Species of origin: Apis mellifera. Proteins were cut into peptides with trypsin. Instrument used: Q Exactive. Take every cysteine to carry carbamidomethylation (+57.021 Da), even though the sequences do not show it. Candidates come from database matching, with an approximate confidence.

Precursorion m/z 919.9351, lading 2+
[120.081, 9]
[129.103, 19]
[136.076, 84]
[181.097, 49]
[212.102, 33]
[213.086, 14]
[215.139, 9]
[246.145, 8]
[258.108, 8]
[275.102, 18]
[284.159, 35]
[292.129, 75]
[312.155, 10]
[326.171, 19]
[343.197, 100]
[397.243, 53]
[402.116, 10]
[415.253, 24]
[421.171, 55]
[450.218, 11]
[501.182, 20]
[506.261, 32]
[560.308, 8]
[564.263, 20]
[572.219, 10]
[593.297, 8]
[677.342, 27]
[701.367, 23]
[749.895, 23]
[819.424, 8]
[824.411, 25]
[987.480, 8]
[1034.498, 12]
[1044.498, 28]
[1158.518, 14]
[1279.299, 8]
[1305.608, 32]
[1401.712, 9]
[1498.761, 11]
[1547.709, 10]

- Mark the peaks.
  120.081 is imm. F, 129.103 is y1-H2O, 136.076 is imm. Y, 258.108 is QE internal, 275.102 is b2-NH3, 292.129 is b2, 421.171 is b3, 450.218 is y4, 564.263 is y5, 677.342 is y6, 824.411 is y7, 987.480 is y8, 1044.498 is y9, 1305.608 is y11

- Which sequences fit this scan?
  YQEIFNGYFLNSESK
Confidence: very high, 99%

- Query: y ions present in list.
  y4, y5, y6, y7, y8, y9 and y11.

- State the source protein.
  Tetraspanin (406108, A0A7M7GNX2), residues 119 to 133.

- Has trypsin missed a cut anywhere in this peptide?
  No missed cleavages.

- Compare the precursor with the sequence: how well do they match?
  +1.8 ppm, based on a calculated m/z of 919.9334.